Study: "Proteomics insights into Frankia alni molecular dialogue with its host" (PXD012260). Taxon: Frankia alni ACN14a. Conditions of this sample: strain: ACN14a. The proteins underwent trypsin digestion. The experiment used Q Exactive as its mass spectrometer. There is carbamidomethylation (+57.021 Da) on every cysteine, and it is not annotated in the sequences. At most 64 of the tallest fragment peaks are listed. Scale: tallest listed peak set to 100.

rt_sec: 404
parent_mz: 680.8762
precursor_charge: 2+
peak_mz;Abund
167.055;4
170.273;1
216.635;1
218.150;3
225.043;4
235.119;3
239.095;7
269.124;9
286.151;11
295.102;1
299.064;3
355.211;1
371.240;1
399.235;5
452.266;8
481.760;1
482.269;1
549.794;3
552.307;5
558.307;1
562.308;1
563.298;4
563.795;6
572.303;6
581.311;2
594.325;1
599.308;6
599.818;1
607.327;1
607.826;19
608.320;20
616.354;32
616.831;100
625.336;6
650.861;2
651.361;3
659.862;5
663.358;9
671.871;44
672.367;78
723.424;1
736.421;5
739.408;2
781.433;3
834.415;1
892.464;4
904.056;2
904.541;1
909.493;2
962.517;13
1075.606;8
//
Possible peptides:
1. ERIPERQPHAK (prob. 99%)
Calculated monoisotopic mass: 1359.7371 Da
Precursor mass error: +0.5 ppm
Matched intensity: 60%
Backbone bonds with an ion: 9 of 10
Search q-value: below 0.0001
Protein match: Catalase (katA, Q0RKZ4)
Location: 55-65
Order taken from the database: P4-E5
Assignments: 218.150 y2, 235.119 int PH, 269.124 b2-NH3, 286.151 b2, 355.211 y3, 371.240 a3, 399.235 b3, 452.266 y4, 481.760 y8(2+), 563.298 y5-NH3, 563.795 b9-NH3(2+), 572.303 b9(2+), 599.308 b10-NH3(2+), 607.327 b5-H2O, 607.826 b10(2+), 616.354 y10(2+), 625.336 b5, 671.871 precursor-H2O(2+), 672.367 precursor-NH3(2+), 736.421 y6, 781.433 b6, 892.464 b7-NH3, 909.493 b7, 962.517 y8, 1075.606 y9